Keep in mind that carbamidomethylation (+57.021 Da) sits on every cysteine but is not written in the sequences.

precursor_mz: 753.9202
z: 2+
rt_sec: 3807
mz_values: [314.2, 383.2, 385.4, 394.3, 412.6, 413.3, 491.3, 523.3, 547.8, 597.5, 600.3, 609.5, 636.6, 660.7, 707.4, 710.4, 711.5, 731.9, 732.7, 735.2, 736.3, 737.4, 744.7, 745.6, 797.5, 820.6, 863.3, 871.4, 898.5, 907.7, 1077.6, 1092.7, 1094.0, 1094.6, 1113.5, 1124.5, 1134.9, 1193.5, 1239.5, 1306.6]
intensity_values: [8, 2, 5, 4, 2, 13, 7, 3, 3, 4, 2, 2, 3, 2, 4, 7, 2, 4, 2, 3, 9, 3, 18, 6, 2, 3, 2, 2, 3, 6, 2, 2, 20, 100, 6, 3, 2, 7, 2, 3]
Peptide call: AEIVPVTTTVLDDK(+6.02) (99%)
Modifications: a heavy SILAC label on K14
Formula: C60[13C]6H113N15O24
Theoretical neutral mass: 1505.8284 Da
Error: -1.7 ppm
Intensity explained: 66%
Backbone bonds with an ion: 7 of 13
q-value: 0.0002
From protein: 3-ketoacyl-CoA thiolase A, peroxisomal (Acaa1a, Q921H8)
Organism: Mus musculus
Fragment assignments: y3 (383.2), y7 (797.5), y8 (898.5), y10 (1094.6), y10(2+) (547.8), y11 (1193.5), y11(2+) (597.5), y12 (1306.6), b3 (314.2), b4 (413.3), b6 (609.5), b7 (710.4), b11 (1124.5), b12 (1239.5), y10-NH3 (1077.6), a4 (385.4), precursor-H2O(2+) (744.7), b7 iso1 (711.5)

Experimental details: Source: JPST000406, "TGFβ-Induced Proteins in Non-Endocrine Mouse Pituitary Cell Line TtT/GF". The sample was obtained from Mus musculus. Sample conditions: strain: TtT/GF; material: cultured cells; silac mix: vehicle (light) and SB431542 TGFβ receptor I inhibitor (heavy); fraction: fraction 1. Digestion protease: trypsin. Instrument: LTQ Orbitrap. Fragment tolerance: 0.5 m/z.